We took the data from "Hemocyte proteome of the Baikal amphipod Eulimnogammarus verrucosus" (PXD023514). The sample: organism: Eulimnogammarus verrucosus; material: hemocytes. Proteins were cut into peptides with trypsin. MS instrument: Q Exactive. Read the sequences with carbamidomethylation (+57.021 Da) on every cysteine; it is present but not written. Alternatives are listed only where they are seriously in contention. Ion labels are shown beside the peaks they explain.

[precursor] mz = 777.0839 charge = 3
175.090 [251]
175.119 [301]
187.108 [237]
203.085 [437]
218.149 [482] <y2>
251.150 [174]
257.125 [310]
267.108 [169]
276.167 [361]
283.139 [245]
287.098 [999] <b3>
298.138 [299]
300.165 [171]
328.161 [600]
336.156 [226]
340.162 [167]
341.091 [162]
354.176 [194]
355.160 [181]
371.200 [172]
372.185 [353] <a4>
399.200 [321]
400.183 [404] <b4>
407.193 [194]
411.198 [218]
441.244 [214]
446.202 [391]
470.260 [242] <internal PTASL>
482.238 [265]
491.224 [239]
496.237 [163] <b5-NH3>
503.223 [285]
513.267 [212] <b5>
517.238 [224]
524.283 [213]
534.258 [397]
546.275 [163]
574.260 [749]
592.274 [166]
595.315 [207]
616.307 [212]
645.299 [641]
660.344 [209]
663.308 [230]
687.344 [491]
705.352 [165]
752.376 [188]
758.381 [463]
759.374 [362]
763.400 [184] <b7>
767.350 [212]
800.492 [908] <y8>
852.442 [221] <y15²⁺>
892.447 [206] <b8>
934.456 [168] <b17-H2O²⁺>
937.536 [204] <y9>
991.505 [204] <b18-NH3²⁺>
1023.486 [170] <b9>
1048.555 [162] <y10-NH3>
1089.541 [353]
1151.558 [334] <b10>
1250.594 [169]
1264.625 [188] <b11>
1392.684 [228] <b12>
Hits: {"DGNILLHEMQIQHPTASLIAK": "99%"}
Mods: none
Formula: C102H169N29O31S
Calculated monoisotopic mass: 2328.2260 Da
Share of listed intensity explained: 32%
Cleavages seen: 12 of 20
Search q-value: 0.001
Observed mass: 2328.230 Da